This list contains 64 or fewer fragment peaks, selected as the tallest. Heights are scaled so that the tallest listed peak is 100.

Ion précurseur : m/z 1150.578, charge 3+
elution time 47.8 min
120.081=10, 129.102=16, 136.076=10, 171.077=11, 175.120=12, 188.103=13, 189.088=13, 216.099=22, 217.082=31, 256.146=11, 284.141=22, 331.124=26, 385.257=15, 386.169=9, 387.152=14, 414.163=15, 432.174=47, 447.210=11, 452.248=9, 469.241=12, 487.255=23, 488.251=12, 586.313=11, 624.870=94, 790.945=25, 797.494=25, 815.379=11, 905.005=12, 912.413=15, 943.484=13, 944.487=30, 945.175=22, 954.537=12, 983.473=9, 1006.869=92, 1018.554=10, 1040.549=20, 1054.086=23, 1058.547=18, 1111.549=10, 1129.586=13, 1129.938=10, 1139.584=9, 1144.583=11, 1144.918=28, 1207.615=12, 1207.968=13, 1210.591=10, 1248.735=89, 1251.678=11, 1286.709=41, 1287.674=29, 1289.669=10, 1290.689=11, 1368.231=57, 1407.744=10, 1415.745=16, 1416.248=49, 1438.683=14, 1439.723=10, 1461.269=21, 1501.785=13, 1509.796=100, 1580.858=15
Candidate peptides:
* SENTPWYN[-17.0265]GPTLAQVIDGFQPPEKPTTLPLR, speculative
Precursor neutral mass: 3448.712 Da
What each peak is: 1509.80: y(27)++, 624.87: y(11)++, 1248.74: y(11), 1368.23: y(25)++, 432.17: b(4), 1286.71: y(24)++, 217.08: b(2), 1144.92: parent-NH3+++, 331.12: b(3), 790.95: y(14)++, 797.49: y(7), 1054.09: y(19)++, 284.14: internal-PW, 216.10: internal-NT, 1461.27: y(26)++, 1040.55: y(28)+++, 385.26: y(3), 414.16: b(4)-H2O, 188.10: internal-NT-CO, 189.09: a(2), 175.12: y(1), 905.01: y(16)++, 954.54: y(17)++, 1144.58: parent-H2O+++, 256.15: internal-PW-CO, 136.08: imm(Y), 1018.55: y(18)++, 120.08: imm(F)

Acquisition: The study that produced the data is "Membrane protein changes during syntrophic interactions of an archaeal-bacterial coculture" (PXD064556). Organisms in this study: Nitratidesulfovibrio vulgaris str. Hildenborough and Methanococcus maripaludis S2. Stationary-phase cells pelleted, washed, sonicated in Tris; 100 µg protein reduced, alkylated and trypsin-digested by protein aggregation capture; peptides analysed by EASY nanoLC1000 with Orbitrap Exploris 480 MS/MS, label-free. The sample: treatment: monoculture; material: whole cells; medium: CCMA medium, anaerobic, 37 °C; time: stationary phase. The digest was prepared with trypsin. Spectra from Orbitrap Exploris 480, fragmentation method HCD.